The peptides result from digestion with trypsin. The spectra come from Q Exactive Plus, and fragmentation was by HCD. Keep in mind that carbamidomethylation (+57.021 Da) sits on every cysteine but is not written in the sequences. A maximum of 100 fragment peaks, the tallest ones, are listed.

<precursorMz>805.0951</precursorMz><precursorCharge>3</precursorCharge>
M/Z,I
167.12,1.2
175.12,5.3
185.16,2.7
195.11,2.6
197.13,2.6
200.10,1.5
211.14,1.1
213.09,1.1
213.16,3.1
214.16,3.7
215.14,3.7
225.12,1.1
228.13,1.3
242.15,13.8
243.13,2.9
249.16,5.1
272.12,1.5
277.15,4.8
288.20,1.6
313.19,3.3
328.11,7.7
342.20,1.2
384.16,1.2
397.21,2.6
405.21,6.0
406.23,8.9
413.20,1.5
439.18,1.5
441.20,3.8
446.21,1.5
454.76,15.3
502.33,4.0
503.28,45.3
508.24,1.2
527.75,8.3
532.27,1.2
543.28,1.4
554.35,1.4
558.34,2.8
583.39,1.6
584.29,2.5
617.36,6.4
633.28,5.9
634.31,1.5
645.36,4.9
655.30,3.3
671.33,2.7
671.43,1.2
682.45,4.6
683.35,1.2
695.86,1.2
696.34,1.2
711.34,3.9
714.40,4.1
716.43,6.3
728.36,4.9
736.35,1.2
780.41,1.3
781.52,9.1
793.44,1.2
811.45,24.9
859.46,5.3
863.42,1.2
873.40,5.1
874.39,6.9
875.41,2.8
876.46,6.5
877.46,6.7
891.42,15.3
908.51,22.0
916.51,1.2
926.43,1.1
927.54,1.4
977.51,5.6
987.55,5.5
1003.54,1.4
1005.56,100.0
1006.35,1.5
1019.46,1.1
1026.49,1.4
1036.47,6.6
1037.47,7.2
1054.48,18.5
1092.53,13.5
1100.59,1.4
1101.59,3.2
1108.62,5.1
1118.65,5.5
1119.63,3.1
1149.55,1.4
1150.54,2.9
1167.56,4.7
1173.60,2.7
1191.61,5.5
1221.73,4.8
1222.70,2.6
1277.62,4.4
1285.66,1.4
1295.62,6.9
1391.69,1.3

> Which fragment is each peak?
mz,ion
714.40,y6
811.45,y7 +P
406.23,y7^2
908.51,y8 +P
454.76,y8^2
1005.56,y9 +P
503.28,y9^2
1118.65,y10 +L
200.10,b2 +QA
313.19,b3 +L
543.28,b5 +TE
671.33,b6 +Q
728.36,b7 +G
891.42,b8 +Y
1054.48,b9 +Y
1167.56,b10 +L
1295.62,b11 +Q
793.44,y7-H2O
987.55,y9-H2O
397.21,b4-NH3
711.34,b7-NH3
874.39,b8-NH3
1036.47,b9-H2O
1149.55,b10-H2O
1150.54,b10-NH3
1277.62,b11-H2O
1391.69,b12-NH3
863.42,a8
1026.49,a9
167.12,int PP-CO
195.11,int PP
197.13,int LT-H2O
211.14,int LP
214.16,int LQ-CO
215.14,int LT
242.15,int LQ
249.16,int YL-CO
277.15,int YL
342.20,int DLL
384.16,int GYY
405.21,int YLQ
439.18,int PPED
633.28,int PPPPED

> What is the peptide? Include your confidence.
QALTEQGYYLQLPPPPEDLLK, firm, 99%
Looks chimeric with: VKIEIVVPDDIVDTCVDTIIR, 3+, precursor 804.77. Ions: y1 175.12, y2 288.20, y4 502.33, y5 617.36, b6 682.45, y6 716.43, y7 876.46, y8 977.51, y9 1092.53, b10 1108.62, y10 1191.61